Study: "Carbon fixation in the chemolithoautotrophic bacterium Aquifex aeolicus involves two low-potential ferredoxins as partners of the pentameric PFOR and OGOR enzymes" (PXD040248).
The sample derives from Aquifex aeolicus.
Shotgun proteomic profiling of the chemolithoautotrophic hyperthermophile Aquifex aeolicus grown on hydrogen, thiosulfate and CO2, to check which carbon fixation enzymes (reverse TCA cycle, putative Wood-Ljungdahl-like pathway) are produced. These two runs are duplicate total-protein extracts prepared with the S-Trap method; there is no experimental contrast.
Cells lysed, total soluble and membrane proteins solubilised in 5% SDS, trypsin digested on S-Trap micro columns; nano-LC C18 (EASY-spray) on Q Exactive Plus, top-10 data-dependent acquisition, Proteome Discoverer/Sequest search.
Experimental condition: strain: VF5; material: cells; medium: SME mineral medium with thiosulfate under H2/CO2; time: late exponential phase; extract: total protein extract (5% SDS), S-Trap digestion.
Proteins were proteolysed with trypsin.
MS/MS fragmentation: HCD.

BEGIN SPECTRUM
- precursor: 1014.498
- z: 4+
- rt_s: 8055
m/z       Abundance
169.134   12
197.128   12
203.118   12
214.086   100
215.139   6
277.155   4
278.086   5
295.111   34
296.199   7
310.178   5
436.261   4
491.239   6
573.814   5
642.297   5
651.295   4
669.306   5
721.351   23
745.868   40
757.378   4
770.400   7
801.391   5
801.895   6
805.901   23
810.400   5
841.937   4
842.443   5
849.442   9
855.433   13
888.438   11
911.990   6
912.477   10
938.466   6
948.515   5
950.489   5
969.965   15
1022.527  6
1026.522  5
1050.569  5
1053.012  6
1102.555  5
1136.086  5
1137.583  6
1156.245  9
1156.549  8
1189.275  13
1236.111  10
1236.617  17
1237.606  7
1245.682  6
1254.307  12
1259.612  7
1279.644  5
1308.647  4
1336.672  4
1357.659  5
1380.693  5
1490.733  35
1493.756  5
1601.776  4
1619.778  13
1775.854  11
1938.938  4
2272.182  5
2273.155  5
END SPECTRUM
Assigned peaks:
| m/z | ion |
|---|---|
| 745.868 | y13^2 |
| 1490.733 | y13 |
| 295.111 | b2 |
| 721.351 | y6 |
| 969.965 | y17^2 |
| 1619.778 | y14 |
| 169.134 | internal-PV-CO |
| 1254.307 | y35^3 |
| 197.128 | internal-PV |
| 888.438 | y16^2 |
| 1775.854 | y16 |
| 849.442 | y7 |
| 296.199 | internal-PVV |
| 770.400 | b15^2 |
| 1237.606 | y10 |
| 801.895 | y14-H2O^2 iso1 |
| 491.239 | b4 |
| 948.515 | y8 |
| 801.391 | y14-H2O^2 |
| 2273.155 | b22-CH4SO |
| 810.400 | y14^2 |
| 310.178 | y2 |
| 642.297 | internal-PGVC(+57.02)EV |
| 1357.659 | y24^2 |
| 1026.522 | y18^2 |
| 1938.938 | y17 |
| 1601.776 | y14-H2O |
| 1336.672 | y11 |
| 277.155 | internal-LY |
What it could be: {"FM(+15.99)PVVGPFGAGHQVVSYDVLYGVEPGVC(+57.02)EVKPGQEYK": 0.90}
Modifications: oxidation on M2 and carbamidomethylation on C28
Intensity explained: 48%
Neutral mass: 4053.963 Da